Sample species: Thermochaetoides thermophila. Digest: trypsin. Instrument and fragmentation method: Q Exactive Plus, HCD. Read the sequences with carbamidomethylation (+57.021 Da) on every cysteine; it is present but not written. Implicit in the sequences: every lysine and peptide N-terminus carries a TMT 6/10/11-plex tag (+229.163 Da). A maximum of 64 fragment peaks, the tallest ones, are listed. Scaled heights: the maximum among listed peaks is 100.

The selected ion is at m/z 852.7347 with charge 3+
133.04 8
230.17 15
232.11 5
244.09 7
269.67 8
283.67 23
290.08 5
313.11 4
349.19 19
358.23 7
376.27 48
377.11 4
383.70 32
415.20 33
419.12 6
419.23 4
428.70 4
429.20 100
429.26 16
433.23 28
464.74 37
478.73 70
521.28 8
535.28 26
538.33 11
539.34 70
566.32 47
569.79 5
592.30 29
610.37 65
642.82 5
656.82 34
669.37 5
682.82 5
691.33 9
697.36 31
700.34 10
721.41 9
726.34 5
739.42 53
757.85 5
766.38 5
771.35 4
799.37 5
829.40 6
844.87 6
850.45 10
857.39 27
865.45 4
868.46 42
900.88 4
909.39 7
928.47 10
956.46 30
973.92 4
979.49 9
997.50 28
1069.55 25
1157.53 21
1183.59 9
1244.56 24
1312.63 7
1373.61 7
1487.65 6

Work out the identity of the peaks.
376.27: y1, 539.34: y2, 610.37: y3, 739.42: y4, 868.46: y5, 997.50: y6, 1157.53: y7, 1244.56: y8, 1373.61: y9, 1487.65: y10, 358.23: b1, 429.26: b2, 566.32: b3, 283.67: b3^2, 697.36: b4, 349.19: b4^2, 857.39: b5, 429.20: b5^2, 956.46: b6, 478.73: b6^2, 1069.55: b7, 535.28: b7^2, 1183.59: b8, 592.30: b8^2, 1312.63: b9, 656.82: b9^2, 700.34: b10^2, 844.87: b12^2, 909.39: b13^2, 973.92: b14^2, 721.41: y4-H2O, 850.45: y5-H2O, 979.49: y6-H2O, 691.33: b10-H2O^2, 771.35: b11-H2O^2, 900.88: b13-NH3^2, 538.33: a3, 669.37: a4, 829.40: a5, 928.47: a6, 244.09: internal NE, 290.08: internal CE, 377.11: internal ESC, 419.12: internal CEE, 133.04: Imm-C(cam), 230.17: tag ion

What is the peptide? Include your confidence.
{"QAHMCVLNESCEEEAYK": "99%"}

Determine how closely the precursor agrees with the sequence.
The calculated m/z equals 852.7360; accordingly, the error equals -1.5 ppm.

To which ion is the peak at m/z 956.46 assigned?
It is b6 at m/z 956.46: the first 6 residues (QAHMCV), charge 1+.